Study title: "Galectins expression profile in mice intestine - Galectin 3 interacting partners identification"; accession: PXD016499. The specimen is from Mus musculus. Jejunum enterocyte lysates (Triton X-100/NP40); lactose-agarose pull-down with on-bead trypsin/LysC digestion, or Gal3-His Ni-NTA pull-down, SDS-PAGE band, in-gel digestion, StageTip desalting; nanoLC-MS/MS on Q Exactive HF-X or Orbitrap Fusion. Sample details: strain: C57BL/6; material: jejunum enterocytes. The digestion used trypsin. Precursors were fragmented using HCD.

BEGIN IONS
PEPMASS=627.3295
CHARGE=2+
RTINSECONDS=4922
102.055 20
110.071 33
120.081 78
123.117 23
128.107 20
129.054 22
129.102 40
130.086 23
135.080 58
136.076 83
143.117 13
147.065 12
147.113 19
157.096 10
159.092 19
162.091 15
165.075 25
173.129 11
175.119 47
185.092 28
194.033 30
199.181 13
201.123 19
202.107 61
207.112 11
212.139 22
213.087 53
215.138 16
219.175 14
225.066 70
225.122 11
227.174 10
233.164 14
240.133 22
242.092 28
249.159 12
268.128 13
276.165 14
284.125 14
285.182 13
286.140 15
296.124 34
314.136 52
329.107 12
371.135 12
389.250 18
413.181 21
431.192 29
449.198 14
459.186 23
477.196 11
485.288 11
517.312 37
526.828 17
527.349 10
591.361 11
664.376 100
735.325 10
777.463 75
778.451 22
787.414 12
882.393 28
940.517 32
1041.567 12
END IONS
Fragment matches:
* 175.12 = y1
* 276.17 = y2
* 389.25 = y3
* 517.31 = y4
* 664.38 = y5
* 777.46 = y6
* 940.52 = y7
* 1041.57 = y8
* 213.09 = b2
* 314.14 = b3
* 477.20 = b4
* 296.12 = b3-H2O
* 459.19 = b4-H2O
* 185.09 = a2
* 286.14 = a3
* 215.14 = int. LT
* 102.06 = imm E
* 120.08 = imm F
* 136.08 = imm Y
Possible sequences:
1. [+26.0157]-EGTYLFQLTR: fairly high, 90%
Matched intensity: 45%
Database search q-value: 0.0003
Taxon: Mus musculus